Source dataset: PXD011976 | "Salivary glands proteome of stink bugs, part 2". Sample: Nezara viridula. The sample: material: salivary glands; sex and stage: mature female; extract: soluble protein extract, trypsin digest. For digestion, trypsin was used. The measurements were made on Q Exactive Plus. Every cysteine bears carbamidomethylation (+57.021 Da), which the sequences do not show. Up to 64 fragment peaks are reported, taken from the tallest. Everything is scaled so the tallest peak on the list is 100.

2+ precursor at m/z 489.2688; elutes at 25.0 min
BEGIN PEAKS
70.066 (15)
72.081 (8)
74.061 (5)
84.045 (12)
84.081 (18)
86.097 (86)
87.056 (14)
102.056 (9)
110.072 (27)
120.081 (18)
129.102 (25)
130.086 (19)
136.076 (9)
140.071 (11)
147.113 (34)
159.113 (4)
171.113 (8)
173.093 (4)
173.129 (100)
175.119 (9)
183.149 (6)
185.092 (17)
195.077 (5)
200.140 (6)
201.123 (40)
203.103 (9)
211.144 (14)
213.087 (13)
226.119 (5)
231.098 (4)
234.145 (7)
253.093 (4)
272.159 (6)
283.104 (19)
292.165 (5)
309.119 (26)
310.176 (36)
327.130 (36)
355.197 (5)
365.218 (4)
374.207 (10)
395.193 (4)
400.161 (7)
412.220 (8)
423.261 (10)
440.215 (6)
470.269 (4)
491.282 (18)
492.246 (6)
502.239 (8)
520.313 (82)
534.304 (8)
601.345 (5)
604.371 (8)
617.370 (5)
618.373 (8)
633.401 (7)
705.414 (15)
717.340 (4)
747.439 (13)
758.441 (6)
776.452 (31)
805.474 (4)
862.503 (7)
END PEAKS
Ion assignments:
y1 147.113
y2 310.176
y3 423.261
y4 520.313
y5 633.401
y6 747.439
b2 231.098
y1-H2O 129.102
y1-NH3 130.086
y2-H2O 292.165
b2-H2O 213.087
b3-H2O 327.130
b4-H2O 440.215
a1 102.056
a2 203.103
internal PLY 374.207
imm P 70.066
imm T 74.061
imm E-H2O 84.045
imm K-NH3 84.081
imm L/I 86.097
imm N 87.056
imm Y 136.076
Peptide call: ETNLPLYK, probability 0.99
PTMs: none | Calculated mass: 976.5229 Da | Error: +0.1 ppm | Order taken from the database: E1-T2